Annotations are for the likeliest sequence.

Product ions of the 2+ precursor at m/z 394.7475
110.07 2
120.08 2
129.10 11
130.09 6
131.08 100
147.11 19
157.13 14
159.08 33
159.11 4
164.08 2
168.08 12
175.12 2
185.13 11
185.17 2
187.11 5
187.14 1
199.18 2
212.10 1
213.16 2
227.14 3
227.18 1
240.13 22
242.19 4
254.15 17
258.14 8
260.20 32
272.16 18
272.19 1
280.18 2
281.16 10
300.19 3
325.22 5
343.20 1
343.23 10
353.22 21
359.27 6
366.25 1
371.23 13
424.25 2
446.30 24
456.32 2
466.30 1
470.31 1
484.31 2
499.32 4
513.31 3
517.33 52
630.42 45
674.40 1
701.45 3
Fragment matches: [(147.11, "y_1+"), (260.20, "y_2+"), (359.27, "y_3+"), (446.30, "y_4+"), (517.33, "y_5+"), (630.42, "y_6+"), (701.45, "y_7+"), (159.08, "b_2+"), (272.16, "b_3+"), (343.20, "b_4+"), (129.10, "y_1-H2O+"), (130.09, "y_1-NH3+"), (242.19, "y_2-H2O+"), (499.32, "y_5-H2O+"), (254.15, "b_3-H2O+"), (131.08, "a_2+"), (157.13, "int(AL-CO)"), (159.11, "int(SV-CO)"), (185.13, "int(AL)"), (185.17, "int(VI-CO)"), (187.11, "int(SV)"), (213.16, "int(VI)"), (240.13, "int(ASV-H2O)"), (258.14, "int(ASV)"), (300.19, "int(SVI)"), (371.23, "int(LASV)")]
Putative peptide: SALASVIK, very strong, 99%
Mass error: +0.1 ppm
Explained intensity: 84%
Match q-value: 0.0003
Measured neutral mass: 787.480 Da

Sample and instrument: Digestion of the proteins employed trypsin. MS/MS acquired on Orbitrap Fusion Lumos.